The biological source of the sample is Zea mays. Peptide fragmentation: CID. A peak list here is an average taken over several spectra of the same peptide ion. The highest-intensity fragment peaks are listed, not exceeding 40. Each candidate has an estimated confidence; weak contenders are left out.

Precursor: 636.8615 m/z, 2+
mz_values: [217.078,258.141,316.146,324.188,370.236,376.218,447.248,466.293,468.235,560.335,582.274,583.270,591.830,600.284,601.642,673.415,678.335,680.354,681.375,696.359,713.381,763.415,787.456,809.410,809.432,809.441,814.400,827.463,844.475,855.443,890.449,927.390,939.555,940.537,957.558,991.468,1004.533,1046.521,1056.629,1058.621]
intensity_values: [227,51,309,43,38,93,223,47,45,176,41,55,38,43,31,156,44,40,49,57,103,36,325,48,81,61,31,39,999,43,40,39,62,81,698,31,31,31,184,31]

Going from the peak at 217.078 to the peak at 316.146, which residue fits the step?
Between the peaks lies a gap of 99.068, matching valine (V), for which the residue mass is 99.068.

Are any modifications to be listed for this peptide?
No modifications to list.

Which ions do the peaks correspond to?
ion	m/z
y3	376.218
y4	447.248
y5	560.335
y6	673.415
y7	787.456
y8	844.475
y9	957.558
y10	1056.629
b2	217.078
b3	316.146
b6	600.284
b7	713.381
y2-NH3	258.141
y8-NH3	827.463
y9-H2O	939.555
y9-NH3	940.537
b5-H2O	468.235
b6-H2O	582.274
b6-NH3	583.270
b7-NH3	696.359
b8-NH3	809.441

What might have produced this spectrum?
SEVLGNLLATQK (0.99)

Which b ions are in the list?
b2, b3, b6 and b7.